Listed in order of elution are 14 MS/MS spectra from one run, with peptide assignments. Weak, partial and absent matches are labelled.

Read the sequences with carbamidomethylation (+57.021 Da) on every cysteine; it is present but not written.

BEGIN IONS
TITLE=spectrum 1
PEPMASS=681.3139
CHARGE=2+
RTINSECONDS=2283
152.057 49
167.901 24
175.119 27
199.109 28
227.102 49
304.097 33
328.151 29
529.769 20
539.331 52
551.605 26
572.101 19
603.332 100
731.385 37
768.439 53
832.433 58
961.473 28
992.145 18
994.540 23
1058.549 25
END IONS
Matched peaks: 175.119 y1 | 199.109 internal-PE-CO | 227.102 internal-PE | 304.097 b3 | 328.151 internal-PET | 529.769 y9²⁺ | 539.331 y5-CH4SO | 603.332 y5 | 731.385 y6 | 768.439 y7-CH4SO | 832.433 y7 | 961.473 y8
Peptide: MGDPETQPIM(ox)AR
Posterior probability: 99%
Molecular formula: C55H92N16O20S2
Theoretical neutral mass: 1360.6115 Da
Bond coverage: 6 of 11
Protein match: Phosphoribosylamine--glycine ligase (purD, Q1LQA6)
Position in protein: 289-300
Protein's organism: Cupriavidus metallidurans
Order taken from the database: M1-D3, P8-A11

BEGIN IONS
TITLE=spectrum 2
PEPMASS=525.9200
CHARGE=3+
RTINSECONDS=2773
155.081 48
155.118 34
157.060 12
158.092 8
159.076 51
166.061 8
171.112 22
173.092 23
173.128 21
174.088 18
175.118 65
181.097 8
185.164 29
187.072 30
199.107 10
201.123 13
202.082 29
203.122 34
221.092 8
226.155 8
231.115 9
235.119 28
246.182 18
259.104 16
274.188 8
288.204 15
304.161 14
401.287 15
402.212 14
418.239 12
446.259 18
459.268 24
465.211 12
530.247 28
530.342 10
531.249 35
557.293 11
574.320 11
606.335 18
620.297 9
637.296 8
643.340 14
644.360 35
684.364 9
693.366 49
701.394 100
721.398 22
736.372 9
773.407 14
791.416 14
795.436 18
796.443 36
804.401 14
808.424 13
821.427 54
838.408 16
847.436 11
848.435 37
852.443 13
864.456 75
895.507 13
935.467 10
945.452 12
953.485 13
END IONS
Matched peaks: 155.081 b2-H2O | 173.092 b2 | 246.182 y2 | 446.259 y4 | 557.293 y5-NH3 | 574.320 y5 | 637.296 b6 | 721.398 y6 | 808.424 y7
Peptide: TAPHETMSFQAEVK
Posterior probability: 90%
Molecular formula: C68H106N18O23S
Theoretical neutral mass: 1574.7399 Da
Bond coverage: 7 of 13
Protein match: Chaperone protein HtpG (htpG, Q1LKE3)
Position in protein: 2-15
Protein's organism: Cupriavidus metallidurans
Order taken from the database: T1-A2, P3-T6, A11-E12, V13-K14

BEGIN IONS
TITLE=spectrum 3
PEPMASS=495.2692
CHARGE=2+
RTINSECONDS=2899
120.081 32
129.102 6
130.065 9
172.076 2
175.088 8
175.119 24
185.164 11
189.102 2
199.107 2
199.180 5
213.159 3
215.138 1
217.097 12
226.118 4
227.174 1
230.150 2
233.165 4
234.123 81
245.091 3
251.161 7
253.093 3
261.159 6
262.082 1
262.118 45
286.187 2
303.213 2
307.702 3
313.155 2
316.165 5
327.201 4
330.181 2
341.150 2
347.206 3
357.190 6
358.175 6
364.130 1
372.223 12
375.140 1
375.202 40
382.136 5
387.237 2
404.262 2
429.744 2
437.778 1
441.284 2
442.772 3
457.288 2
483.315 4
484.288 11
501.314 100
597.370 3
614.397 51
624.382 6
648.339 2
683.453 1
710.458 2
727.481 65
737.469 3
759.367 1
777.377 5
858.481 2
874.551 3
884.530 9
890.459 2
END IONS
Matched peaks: 120.081 Imm-F | 129.102 y1-H2O | 185.164 a2 | 213.159 b2 | 372.223 y3 | 648.339 y5 | 759.367 y6-H2O | 777.377 y6 | 890.459 y7
Peptide: VLEFEPQK
Posterior probability: 90%
Molecular formula: C46H72N10O14
Theoretical neutral mass: 988.5229 Da
Bond coverage: 4 of 7
Protein match: 3-hydroxyacyl-[acyl-carrier-protein] dehydratase FabZ (fabZ, Q1LNE7)
Position in protein: 27-34
Protein's organism: Cupriavidus metallidurans
Order taken from the database: F4-E5, P6-K8
Likely interfering peptide: NFLIPTKR, 2+, precursor 494.80. Ions: 175.119 y1 | 262.118 b2 | 303.213 y2 | 375.202 b3 | 404.262 y3 | 501.314 y4 | 614.397 y5 | 727.481 y6 | 874.551 y7

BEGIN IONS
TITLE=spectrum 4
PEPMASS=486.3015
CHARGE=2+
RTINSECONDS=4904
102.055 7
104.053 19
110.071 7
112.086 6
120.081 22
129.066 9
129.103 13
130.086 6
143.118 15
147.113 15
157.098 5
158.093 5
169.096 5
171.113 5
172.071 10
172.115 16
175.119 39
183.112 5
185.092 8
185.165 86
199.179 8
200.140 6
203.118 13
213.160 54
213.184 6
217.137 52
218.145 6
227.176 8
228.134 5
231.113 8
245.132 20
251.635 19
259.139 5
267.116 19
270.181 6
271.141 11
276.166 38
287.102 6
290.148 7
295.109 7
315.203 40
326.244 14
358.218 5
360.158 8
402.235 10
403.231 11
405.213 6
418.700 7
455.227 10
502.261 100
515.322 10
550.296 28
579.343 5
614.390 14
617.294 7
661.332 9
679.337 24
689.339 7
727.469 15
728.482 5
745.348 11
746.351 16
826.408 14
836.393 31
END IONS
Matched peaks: 104.053 Imm-M | 129.103 y1-H2O | 130.086 y1-NH3 | 147.113 y1 | 200.140 y2-H2O | 217.137 a2 | 245.132 b2 | 315.203 y3 | 358.218 b3 | 402.235 y4 | 515.322 y5 | 614.390 y6 | 727.469 y7
Peptide: MLIVLSPAK
Posterior probability: 99%
Molecular formula: C45H82N10O11S
Theoretical neutral mass: 970.5885 Da
Bond coverage: 6 of 8
Protein match: UPF0246 protein Rmet_0978 (Rmet_0978, Q1LPR2)
Position in protein: 1-9
Protein's organism: Cupriavidus metallidurans
Order taken from the database: M1-L2, P7-A8
Likely interfering peptide: VILVGNLGADPETR, 3+, precursor 485.27. Ions: 175.119 y1 | 213.160 b2 | 276.166 y2 | 326.244 b3 | 405.213 y3 | 502.261 y4 | 617.294 y5 | 745.348 y7

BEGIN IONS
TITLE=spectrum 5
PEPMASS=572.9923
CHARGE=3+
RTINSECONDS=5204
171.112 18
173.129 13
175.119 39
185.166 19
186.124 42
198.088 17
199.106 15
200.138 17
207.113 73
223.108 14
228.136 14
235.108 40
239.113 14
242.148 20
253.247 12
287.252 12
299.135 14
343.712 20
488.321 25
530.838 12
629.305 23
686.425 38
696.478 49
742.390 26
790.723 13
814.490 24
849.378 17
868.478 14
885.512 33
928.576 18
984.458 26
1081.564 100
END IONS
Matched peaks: 175.119 y1 | 207.113 a2 | 235.108 b2 | 343.712 y6²⁺ | 488.321 y4 | 686.425 y6 | 814.490 y8 | 868.478 y9-NH3 | 885.512 y9
Peptide: SFLLENKAGAPTLISR
Posterior probability: 90%
Molecular formula: C77H129N21O23
Theoretical neutral mass: 1715.9570 Da
Bond coverage: 6 of 15
Protein match: Ketol-acid reductoisomerase (NADP(+)) (ilvC, Q1LPX7)
Position in protein: 289-304
Protein's organism: Cupriavidus metallidurans
Order taken from the database: S1-F2, L3-K7, G9-A10, P11-T12, L13-S15

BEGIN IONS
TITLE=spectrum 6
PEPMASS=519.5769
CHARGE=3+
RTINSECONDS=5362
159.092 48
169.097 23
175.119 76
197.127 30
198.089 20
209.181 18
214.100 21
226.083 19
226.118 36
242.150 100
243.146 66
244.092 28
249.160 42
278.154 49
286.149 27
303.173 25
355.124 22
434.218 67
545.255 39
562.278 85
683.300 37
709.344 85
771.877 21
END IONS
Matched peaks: 175.119 y1 | 226.083 internal-NE-H2O | 242.150 internal-IQ | 244.092 internal-NE | 286.149 y2-NH3 | 434.218 y3 | 545.255 y4-NH3 | 562.278 y4 | 683.300 b6-H2O | 709.344 y5
Peptide: ESIQNEFFQMQR
Posterior probability: 90%
Molecular formula: C67H101N19O22S
Theoretical neutral mass: 1555.7089 Da
Bond coverage: 4 of 11
Protein match: Quaternary amine transport ATP-binding protein (Rmet_0802, Q1LQ88)
Position in protein: 177-188
Protein's organism: Cupriavidus metallidurans
Order taken from the database: E1-F7, M10-Q11

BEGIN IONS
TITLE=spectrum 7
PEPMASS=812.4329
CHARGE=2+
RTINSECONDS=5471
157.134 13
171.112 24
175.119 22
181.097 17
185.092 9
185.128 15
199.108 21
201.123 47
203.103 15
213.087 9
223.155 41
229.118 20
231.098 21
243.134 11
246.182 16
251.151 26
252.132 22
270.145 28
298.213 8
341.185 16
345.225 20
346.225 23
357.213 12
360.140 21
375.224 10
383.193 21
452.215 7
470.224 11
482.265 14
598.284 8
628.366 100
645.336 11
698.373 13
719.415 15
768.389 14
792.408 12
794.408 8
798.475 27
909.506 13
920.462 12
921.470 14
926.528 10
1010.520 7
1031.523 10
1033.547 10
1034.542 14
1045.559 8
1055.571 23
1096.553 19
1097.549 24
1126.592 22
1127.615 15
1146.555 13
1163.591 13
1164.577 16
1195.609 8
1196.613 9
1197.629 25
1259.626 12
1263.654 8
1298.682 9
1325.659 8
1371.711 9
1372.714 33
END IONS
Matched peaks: 201.123 a2 | 229.118 b2 | 246.182 y2 | 252.132 internal-PTA-H2O | 270.145 internal-PTA | 357.213 y3-H2O | 375.224 y3 | 383.193 internal-PGVE | 470.224 internal-PTAAE | 598.284 internal-PTAAEQ | 628.366 y6 | 698.373 y14²⁺ | 798.475 y8 | 909.506 y9-NH3 | 926.528 y9 | 1055.571 y10 | 1126.592 y11 | 1197.629 y12 | 1298.682 y13
Peptide: DIPTAAEQGLPGVEVK
Posterior probability: 99%
Molecular formula: C71H118N18O25
Theoretical neutral mass: 1622.8516 Da
Bond coverage: 10 of 15
Protein match: Extra-cytoplasmic Solute Receptor (bug, Q1LS60)
Position in protein: 236-251
Protein's organism: Cupriavidus metallidurans
Order taken from the database: D1-I2, G9-L10, P11-V13, V15-K16

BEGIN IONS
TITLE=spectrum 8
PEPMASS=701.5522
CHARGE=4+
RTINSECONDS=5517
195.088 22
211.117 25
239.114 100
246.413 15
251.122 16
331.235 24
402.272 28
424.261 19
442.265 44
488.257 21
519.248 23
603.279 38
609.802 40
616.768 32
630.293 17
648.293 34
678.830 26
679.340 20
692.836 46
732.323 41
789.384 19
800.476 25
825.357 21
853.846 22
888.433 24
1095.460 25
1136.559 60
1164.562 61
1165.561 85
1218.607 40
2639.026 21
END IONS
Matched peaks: 251.122 y4-H2O²⁺ | 519.248 y4 | 616.768 b9²⁺ | 630.293 y5-H2O | 648.293 y5 | 1095.460 b8
Peptide: RFPEECEFHVMGEGYTWETQDR
Posterior probability: 60%
Other candidates: other (confidence 40%)

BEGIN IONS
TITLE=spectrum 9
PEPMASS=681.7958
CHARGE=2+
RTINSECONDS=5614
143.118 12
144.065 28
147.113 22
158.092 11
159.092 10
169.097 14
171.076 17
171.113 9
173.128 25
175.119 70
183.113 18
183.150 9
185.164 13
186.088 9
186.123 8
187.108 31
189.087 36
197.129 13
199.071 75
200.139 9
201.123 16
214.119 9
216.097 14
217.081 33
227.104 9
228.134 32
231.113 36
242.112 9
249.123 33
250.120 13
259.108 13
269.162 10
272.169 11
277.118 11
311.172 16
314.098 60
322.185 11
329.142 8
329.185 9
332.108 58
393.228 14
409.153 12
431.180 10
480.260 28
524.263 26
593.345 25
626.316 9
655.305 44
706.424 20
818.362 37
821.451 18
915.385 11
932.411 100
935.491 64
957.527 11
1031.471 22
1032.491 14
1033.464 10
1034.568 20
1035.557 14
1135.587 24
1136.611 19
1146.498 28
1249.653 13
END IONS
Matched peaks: 158.092 y1-NH3 | 175.119 y1 | 186.123 internal-VN-CO | 189.087 a2 | 199.071 b2-H2O | 214.119 internal-VN | 217.081 b2 | 314.098 b3-H2O | 322.185 y2 | 329.142 internal-DVN | 332.108 b3 | 393.228 y3 | 409.153 internal-NYM | 431.180 b4 | 524.263 y4 | 655.305 y5 | 818.362 y6 | 915.385 y7-NH3 | 932.411 y7 | 1031.471 y8 | 1146.498 y9
Peptide: DTDVNYMMAFR
Posterior probability: 99%
Molecular formula: C58H87N15O19S2
Theoretical neutral mass: 1361.5744 Da
Bond coverage: 9 of 10
Protein match: Ubiquinone biosynthesis O-methyltransferase (ubiG, Q1LQH9)
Position in protein: 235-245
Protein's organism: Cupriavidus metallidurans
Order taken from the database: D1-T2
Likely interfering peptide: INTVNDLIAYAR, 2+, precursor 681.87. Ions: 228.134 b2 | 706.424 y6 | 821.451 y7 | 935.491 y8 | 1034.568 y9 | 1249.653 y11

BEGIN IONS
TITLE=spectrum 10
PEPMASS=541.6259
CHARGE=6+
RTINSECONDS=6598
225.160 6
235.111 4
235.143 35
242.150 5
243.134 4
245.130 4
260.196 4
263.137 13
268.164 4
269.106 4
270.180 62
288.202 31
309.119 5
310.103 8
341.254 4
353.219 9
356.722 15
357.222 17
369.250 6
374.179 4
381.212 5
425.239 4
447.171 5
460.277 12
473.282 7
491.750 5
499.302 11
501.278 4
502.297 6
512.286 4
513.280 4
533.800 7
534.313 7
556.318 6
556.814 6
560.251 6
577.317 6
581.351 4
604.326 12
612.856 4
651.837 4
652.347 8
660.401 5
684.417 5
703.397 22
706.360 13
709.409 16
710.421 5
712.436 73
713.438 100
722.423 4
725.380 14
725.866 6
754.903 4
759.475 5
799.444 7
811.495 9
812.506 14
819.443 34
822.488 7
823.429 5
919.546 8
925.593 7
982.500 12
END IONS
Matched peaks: nothing assigned
Peptide: no confident match

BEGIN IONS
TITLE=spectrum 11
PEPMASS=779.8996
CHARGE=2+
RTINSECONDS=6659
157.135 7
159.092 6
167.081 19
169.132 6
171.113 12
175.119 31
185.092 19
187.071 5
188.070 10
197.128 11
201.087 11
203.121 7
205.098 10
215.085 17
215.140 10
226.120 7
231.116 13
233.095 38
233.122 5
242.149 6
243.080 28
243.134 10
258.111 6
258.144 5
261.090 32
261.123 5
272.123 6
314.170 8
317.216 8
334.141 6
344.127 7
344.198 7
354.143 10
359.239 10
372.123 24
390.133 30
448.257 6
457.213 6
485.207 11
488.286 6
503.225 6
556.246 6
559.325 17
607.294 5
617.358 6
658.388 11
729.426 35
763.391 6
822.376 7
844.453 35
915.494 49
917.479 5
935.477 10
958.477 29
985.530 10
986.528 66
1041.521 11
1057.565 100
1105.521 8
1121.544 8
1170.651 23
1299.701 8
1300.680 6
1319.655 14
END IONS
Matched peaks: 175.119 y1 | 233.095 a2 | 242.149 internal-AVA | 243.080 b2-H2O | 261.090 b2 | 314.170 internal-EIA | 359.239 y3 | 372.123 b3-H2O | 390.133 b3 | 485.207 b4-H2O | 488.286 y4 | 503.225 b4 | 556.246 b5-H2O | 559.325 y5 | 658.388 y6 | 729.426 y7 | 985.530 y10
Peptide: EMEIAAANAVAELAR
Posterior probability: 99%
Molecular formula: C65H111N19O23S
Theoretical neutral mass: 1557.7821 Da
Bond coverage: 10 of 14
Protein match: Fused malic enzyme oxidoreductase phosphotransacetylase (maeB1, Q1LIV8)
Position in protein: 444-458
Protein's organism: Cupriavidus metallidurans
Order taken from the database: E1-M2, A6-N8, L13-A14

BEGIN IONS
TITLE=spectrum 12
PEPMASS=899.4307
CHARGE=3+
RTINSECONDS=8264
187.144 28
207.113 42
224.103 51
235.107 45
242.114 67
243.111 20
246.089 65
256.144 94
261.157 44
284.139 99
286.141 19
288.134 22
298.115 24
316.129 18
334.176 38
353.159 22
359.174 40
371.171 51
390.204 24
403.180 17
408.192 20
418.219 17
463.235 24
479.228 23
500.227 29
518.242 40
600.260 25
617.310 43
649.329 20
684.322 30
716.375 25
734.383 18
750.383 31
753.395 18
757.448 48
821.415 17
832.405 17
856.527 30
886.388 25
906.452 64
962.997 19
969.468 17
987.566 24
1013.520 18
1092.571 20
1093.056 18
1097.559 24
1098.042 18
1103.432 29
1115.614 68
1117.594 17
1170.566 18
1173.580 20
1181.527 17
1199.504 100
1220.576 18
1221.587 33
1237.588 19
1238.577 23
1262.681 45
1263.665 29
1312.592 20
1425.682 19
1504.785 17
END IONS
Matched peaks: 246.089 b2 | 359.174 b3 | 418.219 y3 | 600.260 y10²⁺ | 684.322 y5 | 832.405 y14²⁺ | 886.388 y7 | 1170.566 b10 | 1199.504 y10 | 1312.592 y11 | 1425.682 y12
Peptide: MNLALFDLDHTLIPTDSDHEWGR
Posterior probability: 90%
Molecular formula: C119H178N32O38S
Theoretical neutral mass: 2695.2701 Da
Bond coverage: 10 of 22
Protein match: Phosphoserine phosphatase (serB2, Q1LJ90)
Position in protein: 1-23
Protein's organism: Cupriavidus metallidurans
Order taken from the database: M1-N2, A4-D9, P14-D16, S17-D18, H19-E20, W21-R23

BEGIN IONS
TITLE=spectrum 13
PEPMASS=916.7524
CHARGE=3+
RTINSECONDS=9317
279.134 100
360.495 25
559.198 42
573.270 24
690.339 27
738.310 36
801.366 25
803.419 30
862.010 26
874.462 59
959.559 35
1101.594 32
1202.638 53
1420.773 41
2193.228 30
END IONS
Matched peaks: 559.198 b9²⁺ | 803.419 y7 | 874.462 y8 | 1101.594 y10 | 1202.638 y11
Peptide: SCAHCPWM(ox)AMNALTNLAEVLETGR
Posterior probability: 35%
Other candidates: SCAHCPWMAM(ox)NALTNLAEVLETGR (confidence 25%); other (confidence 40%)
Positional isomers that this scan does not fully resolve.

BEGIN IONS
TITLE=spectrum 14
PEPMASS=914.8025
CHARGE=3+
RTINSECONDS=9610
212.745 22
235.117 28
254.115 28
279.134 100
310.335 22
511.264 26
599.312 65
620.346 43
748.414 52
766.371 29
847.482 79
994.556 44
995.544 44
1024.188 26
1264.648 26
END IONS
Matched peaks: 511.264 internal-PHIY | 620.346 y6 | 748.414 y7 | 847.482 y8 | 994.556 y9
Peptide: WGVPHIYANTLYDAFFVQGFVAAR
Posterior probability: 60%
Other candidates: other (confidence 40%)

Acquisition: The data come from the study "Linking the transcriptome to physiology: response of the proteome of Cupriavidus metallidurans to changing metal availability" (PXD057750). The sample was sourced from Cupriavidus metallidurans CH34. Sample conditions: medium: Tris-buffered mineral salt medium with sodium gluconate. Digest: trypsin. The spectra come from Orbitrap Exploris 480, and fragmentation was by HCD.